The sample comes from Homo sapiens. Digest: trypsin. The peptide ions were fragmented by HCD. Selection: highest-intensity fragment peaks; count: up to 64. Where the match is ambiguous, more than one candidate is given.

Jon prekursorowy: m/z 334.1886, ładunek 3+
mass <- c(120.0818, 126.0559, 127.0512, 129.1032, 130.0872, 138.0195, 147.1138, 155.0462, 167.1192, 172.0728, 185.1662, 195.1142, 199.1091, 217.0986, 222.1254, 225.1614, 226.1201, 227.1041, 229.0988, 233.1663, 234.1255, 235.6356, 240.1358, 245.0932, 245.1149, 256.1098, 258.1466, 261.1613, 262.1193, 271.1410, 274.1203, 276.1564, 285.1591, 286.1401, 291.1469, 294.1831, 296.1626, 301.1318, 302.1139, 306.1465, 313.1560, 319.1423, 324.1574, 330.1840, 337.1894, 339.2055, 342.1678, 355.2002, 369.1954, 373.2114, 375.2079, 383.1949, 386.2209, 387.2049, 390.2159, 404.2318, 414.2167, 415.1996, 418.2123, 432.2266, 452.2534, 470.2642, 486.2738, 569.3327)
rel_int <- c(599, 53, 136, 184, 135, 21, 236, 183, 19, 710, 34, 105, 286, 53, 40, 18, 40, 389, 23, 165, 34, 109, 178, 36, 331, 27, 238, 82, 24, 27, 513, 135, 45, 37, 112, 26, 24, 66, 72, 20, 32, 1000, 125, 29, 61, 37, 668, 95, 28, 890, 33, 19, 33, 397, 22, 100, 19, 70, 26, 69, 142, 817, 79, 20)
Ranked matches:
- GNFLVPPEK (0.99)
Mods: none; Formula: C47H73N11O13; Theoretical neutral mass: 999.5389 Da; Mass error: +5.0 ppm; Cleavages seen: 7 of 8; Protein: Phytanoyl-CoA dioxygenase domain-containing protein 1 (PHYHD1, Q5SRE7); Location: 90-98; Measured neutral mass: 999.544 Da
Explained peaks:
y1: 147.1138
y2: 276.1564
y3: 373.2114
y4: 470.2642
y4 2+: 235.6356
y5: 569.3327
b2: 172.0728
b3: 319.1423
b4: 432.2266
y1-H2O: 129.1032
y1-NH3: 130.0872
y2-H2O: 258.1466
y3-H2O: 355.2002
y4-H2O: 452.2534
b2-NH3: 155.0462
b3-H2O: 301.1318
b3-NH3: 302.1139
b4-H2O: 414.2167
b4-NH3: 415.1996
a3: 291.1469
a4: 404.2318
internal-PP-CO: 167.1192
internal-PP: 195.1142
internal-PE-CO: 199.1091
internal-PE: 227.1041
internal-FL-CO: 233.1663
internal-NF-CO: 234.1255
internal-FL: 261.1613
internal-NF: 262.1193
internal-VPP: 294.1831
internal-PPE-H2O: 306.1465
internal-PPE: 324.1574
internal-NFL: 375.2079
Imm-F: 120.0818